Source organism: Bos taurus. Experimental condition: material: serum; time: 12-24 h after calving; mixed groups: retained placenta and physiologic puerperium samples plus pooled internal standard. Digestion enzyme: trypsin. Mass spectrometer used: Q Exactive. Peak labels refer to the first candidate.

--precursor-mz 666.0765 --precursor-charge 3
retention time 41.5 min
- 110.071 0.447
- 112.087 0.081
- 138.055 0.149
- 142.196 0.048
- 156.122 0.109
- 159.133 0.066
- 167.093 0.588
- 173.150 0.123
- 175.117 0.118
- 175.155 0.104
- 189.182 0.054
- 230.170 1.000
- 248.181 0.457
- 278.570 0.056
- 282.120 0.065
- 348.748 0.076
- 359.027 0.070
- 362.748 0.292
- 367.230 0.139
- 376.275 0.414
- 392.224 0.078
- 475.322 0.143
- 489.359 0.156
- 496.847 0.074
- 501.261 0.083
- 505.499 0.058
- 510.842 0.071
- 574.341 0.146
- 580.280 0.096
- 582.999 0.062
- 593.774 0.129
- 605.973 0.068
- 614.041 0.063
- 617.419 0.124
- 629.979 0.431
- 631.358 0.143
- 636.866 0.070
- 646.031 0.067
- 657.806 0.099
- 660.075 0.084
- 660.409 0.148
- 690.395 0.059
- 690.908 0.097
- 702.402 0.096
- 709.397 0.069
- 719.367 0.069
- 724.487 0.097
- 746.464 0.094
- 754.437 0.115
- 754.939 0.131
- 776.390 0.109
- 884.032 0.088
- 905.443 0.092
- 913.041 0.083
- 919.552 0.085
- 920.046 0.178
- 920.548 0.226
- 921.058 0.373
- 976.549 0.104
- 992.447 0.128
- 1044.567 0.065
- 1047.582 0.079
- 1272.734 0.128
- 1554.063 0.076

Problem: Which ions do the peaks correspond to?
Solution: 376.28 = y1; 489.36 = y2; 617.42 = y3; 746.46 = y4; 976.55 = y6; 1047.58 = y7; 475.32 = b4^2; 510.84 = b5^2; 690.40 = b8^2; 754.44 = b9^2; 660.08 = precursor-H2O^3; 660.41 = precursor-NH3^3; 110.07 = H immonium; 230.17 = cleaved tag; 754.94 = b9^2 13C

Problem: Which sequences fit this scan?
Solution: HK(+229.16)PK(+229.16)ATEEQLK(+229.16)
Reliability: very high
Next best: none found

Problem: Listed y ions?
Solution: y1, y2, y3, y4, y6 and y7.

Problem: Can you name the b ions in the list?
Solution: b4, b5, b8 and b9.

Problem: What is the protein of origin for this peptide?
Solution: Albumin (ALB, P02769), residues 558 to 568.